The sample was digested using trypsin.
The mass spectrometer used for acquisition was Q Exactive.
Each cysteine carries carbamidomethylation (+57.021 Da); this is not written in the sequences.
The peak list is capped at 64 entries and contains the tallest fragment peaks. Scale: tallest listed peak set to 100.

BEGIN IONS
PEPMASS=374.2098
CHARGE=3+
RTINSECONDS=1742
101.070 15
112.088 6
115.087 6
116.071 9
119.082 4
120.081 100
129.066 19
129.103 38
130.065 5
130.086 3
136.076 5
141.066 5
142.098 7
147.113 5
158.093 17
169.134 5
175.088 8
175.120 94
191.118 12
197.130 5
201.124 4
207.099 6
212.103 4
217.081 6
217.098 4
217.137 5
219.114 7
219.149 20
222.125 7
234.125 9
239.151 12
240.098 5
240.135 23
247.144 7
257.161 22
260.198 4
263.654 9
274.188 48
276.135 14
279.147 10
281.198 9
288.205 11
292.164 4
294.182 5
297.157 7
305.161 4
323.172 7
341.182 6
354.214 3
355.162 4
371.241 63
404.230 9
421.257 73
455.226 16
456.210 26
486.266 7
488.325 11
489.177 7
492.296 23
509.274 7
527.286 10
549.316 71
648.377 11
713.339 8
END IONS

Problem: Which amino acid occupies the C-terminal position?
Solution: R (arginine).

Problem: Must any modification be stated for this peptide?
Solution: No, there is none to report.

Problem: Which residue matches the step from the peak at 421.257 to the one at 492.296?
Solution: Difference 71.039, in line with alanine (A) (residue mass 71.037).

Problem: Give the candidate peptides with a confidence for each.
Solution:
1. QKTDVGAFVR (confidence 99%)

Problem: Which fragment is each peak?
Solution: {"a1": 101.070, "imm. R-NH3": 112.088, "imm. F": 120.081, "GA internal": 129.066, "y1-NH3": 158.093, "y1": 175.120, "AF-CO internal": 191.118, "TD internal": 217.081, "AF internal": 219.114, "FV-CO internal": 219.149, "b2-H2O": 239.151, "b2-NH3": 240.135, "FV internal": 247.144, "b2": 257.161, "y2": 274.188, "GAF internal": 276.135, "b3-NH3": 341.182, "y3-NH3": 404.230, "y3": 421.257, "b4-H2O": 455.226, "b4-NH3": 456.210, "y4": 492.296, "y5": 549.316}

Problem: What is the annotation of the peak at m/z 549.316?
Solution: The identity of the m/z 549.316 peak is y5: the last 5 residues (GAFVR), charge 1+.

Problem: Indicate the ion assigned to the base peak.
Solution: For m/z 120.081, the assignment is imm. F: the immonium ion of phenylalanine.

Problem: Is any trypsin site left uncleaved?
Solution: 1, located after K2.